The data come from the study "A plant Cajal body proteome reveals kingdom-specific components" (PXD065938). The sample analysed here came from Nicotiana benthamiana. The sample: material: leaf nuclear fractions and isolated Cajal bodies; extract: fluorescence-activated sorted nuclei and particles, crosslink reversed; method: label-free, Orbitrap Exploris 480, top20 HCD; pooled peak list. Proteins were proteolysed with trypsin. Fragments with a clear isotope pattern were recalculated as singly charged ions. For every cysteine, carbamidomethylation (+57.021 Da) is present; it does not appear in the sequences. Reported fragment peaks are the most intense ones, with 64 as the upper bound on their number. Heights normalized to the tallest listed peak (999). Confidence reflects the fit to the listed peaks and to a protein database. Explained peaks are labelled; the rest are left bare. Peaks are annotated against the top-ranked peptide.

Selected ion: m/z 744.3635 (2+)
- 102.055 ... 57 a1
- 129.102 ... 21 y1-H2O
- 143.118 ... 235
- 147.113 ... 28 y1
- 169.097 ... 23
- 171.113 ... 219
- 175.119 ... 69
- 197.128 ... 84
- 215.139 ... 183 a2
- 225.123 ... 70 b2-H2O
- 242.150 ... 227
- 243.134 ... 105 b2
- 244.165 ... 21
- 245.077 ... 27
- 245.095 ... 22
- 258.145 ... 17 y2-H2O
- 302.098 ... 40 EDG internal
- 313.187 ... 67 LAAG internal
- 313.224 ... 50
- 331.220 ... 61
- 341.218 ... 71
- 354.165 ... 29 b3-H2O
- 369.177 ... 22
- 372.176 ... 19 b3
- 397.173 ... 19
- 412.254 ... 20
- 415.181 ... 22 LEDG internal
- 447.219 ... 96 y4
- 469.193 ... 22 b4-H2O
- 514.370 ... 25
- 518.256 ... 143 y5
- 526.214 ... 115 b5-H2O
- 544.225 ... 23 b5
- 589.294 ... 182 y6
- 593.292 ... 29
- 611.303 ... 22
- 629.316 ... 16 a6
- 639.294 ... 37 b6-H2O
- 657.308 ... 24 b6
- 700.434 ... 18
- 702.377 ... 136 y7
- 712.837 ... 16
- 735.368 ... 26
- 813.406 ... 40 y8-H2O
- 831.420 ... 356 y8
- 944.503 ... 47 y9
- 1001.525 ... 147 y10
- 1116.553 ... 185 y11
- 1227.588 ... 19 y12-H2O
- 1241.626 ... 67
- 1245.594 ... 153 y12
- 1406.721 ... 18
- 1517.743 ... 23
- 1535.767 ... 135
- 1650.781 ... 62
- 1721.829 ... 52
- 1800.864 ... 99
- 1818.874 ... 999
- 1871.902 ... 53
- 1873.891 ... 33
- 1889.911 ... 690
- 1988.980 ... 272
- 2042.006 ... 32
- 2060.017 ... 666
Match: ELEDGIELAAGNEK - very strong
Modifications: none | Elemental formula: C62H102N16O26 | Precursor mass error: -1.8 ppm | Intensity explained: 35% | Neutral mass: 1486.712 Da | Residues whose order the peaks leave open: E1-L2, G11-E13